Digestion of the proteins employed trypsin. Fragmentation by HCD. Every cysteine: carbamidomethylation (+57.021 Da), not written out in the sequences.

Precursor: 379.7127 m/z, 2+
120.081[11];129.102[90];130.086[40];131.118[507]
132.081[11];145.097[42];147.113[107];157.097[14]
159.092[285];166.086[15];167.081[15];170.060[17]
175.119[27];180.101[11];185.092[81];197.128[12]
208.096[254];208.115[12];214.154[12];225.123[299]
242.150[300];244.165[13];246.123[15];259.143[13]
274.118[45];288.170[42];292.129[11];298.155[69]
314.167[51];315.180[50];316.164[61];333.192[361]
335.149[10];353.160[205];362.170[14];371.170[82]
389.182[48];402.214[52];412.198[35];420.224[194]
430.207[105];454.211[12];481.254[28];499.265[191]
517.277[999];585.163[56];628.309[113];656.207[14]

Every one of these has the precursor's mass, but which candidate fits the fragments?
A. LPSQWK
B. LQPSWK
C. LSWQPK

Candidate B, LQPSWK. Matches among the b and y ions: 2 for A, 6 for B and 2 for C.

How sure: strong
Peak labels: y1-H2O+ = 129.10, y1-NH3+ = 130.09, y1+ = 147.11, PS-CO internal = 157.10, imm W = 159.09, PS-H2O internal = 167.08, PS internal = 185.09, a2+ = 214.15, b2-NH3+ = 225.12, b2+ = 242.15, SW-CO internal = 246.12, y4++ = 259.14, SW internal = 274.12, y5-H2O++ = 314.17, y2-H2O+ = 315.18, y2-NH3+ = 316.16, y2+ = 333.19, PSW-H2O internal = 353.16, PSW internal = 371.17, y3-H2O+ = 402.21, y3+ = 420.22, y4-H2O+ = 499.27, y4+ = 517.28, y5-NH3+ = 628.31